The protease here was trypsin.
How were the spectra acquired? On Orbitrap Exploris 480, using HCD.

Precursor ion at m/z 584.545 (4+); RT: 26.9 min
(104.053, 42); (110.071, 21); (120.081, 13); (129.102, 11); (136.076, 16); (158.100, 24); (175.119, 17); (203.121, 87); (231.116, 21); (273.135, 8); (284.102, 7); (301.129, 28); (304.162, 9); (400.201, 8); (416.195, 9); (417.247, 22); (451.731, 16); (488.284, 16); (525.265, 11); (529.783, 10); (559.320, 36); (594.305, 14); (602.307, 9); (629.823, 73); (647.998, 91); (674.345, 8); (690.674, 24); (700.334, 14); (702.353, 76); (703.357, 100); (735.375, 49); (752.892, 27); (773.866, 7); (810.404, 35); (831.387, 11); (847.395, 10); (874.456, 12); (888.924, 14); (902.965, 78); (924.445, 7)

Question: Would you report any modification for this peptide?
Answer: No modification to report.

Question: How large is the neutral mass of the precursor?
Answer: Subtract 1.00728 from the m/z and multiply the result by 4: 2334.151 Da.

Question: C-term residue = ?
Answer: Arginine, i.e. R.

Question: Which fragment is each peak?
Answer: 175.119 y1 +R; 304.162 y2 +E; 417.247 y3 +L; 488.284 y4 +A; 559.320 y5 +A; 674.345 y6 +D; 451.731 y8²⁺ +DL; 529.783 y9²⁺ +R; 594.305 y10²⁺ +E; 629.823 y11²⁺ +A; 703.357 y12²⁺ +F; 752.892 y13²⁺ +V; 810.404 y14²⁺ +D; 874.456 y15²⁺ +K; 902.965 y16²⁺ +G; 602.307 y16³⁺; 647.998 y17³⁺ +H; 702.353 y18³⁺ +Y; 735.375 y19³⁺ +V; 231.116 b2 +MV; 831.387 b7; 416.195 b7²⁺; 888.924 b15²⁺; 924.445 b16²⁺ +A; 203.121 a2; 273.135 int. YH-CO; 301.129 int. YH; 400.201 int. VYH; 104.053 imm(M); 110.071 imm(H); 120.081 imm(F); 136.076 imm(Y)

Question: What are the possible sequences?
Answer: MVYHGKDVFAERDLDAALER
Certainty: very strong
Runners-up: none in contention

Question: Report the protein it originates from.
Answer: PUA domain containing protein (Amuc_1818, B2UN25), residues 105 to 124.